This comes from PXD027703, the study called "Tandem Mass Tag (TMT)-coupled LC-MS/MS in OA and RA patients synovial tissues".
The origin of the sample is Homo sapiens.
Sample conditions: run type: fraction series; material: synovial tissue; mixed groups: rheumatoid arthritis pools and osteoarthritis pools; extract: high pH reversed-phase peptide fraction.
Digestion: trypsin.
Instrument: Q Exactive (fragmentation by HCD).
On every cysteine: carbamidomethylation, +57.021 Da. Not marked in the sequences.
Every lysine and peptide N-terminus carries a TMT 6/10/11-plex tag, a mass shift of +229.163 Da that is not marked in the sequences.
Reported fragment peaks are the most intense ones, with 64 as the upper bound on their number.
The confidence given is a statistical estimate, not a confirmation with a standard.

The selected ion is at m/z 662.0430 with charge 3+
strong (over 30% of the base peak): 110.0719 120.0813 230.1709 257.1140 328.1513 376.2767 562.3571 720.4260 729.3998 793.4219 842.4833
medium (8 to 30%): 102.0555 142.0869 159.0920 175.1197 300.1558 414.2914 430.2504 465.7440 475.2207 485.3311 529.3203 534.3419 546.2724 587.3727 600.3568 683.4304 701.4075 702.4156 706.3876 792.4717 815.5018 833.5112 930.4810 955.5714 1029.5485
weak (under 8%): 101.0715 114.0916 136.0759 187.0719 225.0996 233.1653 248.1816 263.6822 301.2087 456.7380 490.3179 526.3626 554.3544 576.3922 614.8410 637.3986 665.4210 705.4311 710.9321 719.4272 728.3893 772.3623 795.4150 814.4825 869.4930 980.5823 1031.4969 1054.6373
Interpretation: AEVAELLVHSGDFLVR (very strong)
Mods: only the fixed ones
Formula: C87[13C]4H147N22[15N]O26
Calculated mass: 1983.0992 Da
Error: +4.0 ppm
Intensity explained: 44%
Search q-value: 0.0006
Protein: Tyrosine-protein kinase Fes/Fps (FES, P07332)
Residues: 468-483
Protein's organism: Homo sapiens
Neutral mass: 1983.107 Da
Order taken from the database: G11-D12, F13-V15
Peak labels:
| m/z | ion |
|---|---|
| 102.06 | imm E |
| 110.07 | imm H |
| 120.08 | imm F |
| 175.12 | y1 |
| 230.17 | tag ion |
| 300.16 | int EVA |
| 301.21 | b1 |
| 430.25 | b2 |
| 456.74 | y8-H2O++ |
| 465.74 | y8++ |
| 529.32 | b3 |
| 534.34 | y4 |
| 600.36 | b4 |
| 701.41 | a5 |
| 706.39 | y6 |
| 729.40 | b5 |
| 793.42 | y7 |
| 842.48 | b6 |
| 930.48 | y8 |
| 955.57 | b7 |
| 1029.55 | y9 |
| 1054.64 | b8 |